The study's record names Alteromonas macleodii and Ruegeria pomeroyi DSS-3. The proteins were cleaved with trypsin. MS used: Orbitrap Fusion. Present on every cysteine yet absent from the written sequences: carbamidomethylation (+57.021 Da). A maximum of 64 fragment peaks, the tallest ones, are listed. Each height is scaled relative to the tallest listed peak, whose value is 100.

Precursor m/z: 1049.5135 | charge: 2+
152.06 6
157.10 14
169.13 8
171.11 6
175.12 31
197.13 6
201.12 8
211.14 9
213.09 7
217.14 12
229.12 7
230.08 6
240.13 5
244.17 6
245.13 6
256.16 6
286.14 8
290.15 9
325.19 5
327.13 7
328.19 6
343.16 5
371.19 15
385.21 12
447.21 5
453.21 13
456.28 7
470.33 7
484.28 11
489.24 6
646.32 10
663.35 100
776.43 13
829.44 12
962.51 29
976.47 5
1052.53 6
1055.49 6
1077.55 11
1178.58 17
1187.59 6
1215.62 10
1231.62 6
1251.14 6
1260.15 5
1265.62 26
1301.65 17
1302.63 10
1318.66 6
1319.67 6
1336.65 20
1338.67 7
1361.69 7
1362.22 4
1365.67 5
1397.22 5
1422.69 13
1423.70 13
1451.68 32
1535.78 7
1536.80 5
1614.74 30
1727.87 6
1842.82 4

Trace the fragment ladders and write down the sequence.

Since the precursor at m/z 1049.5135 has charge 2+, its neutral mass is 2097.012 Da.

Series: y; read from: C-terminus; start: water plus a proton (19.018):
y1 175.12: +156.10 = R
y2 290.15: +115.03 = D
y3 453.21: +163.06 = Y
y5 663.35: +210.14 = a mass that would fit L/I + P
y6 776.43: +113.08 = L/I
y7 962.51: +186.08 = W
y9 1178.58: +216.07 = a mass that would fit D + T, or E + S
y10 1265.62: +87.04 = S
y11 1336.65: +71.03 = A
y12 1451.68: +115.03 = D
y13 1614.74: +163.06 = Y
The gap from the last y ion to the whole peptide (MH+) is 483.28, which corresponds to an unread stretch

b series from the N-terminal end, starting value H+ (1.007):
b ion 157.10: +156.09 = a mass that would fit R, or G + V
b ion 256.16: +99.06 = V
b ion 371.19: +115.03 = D
b ion 484.28: +113.09 = L/I

Partial sequence: [156.09 Da]VDLYDAS[216.07 Da]WL[210.14 Da]YDR. Each L may be isoleucine.

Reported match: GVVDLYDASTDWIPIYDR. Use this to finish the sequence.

156.09 = GV (calculated 156.090)
216.07 = TD (calculated 216.075)
210.14 = PI (calculated 210.137)
Whole peptide: calculated 2097.005 Da, measured 2097.012.

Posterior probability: 0.99
What each peak is:
663.35  y_5
1451.68  y_12
175.12  y_1
1614.74  y_13
962.51  y_7
1265.62  y_10
1336.65  y_11
1178.58  y_9
371.19  b_4
157.10  b_2
776.43  y_6
453.21  y_3
484.28  b_5
646.32  y_5-17
290.15  y_2
211.14  int(IP)
201.12  int(DL-28)
456.28  a_5
229.12  int(DL)
328.19  int(VDL)
489.24  int(PIYD)
256.16  b_3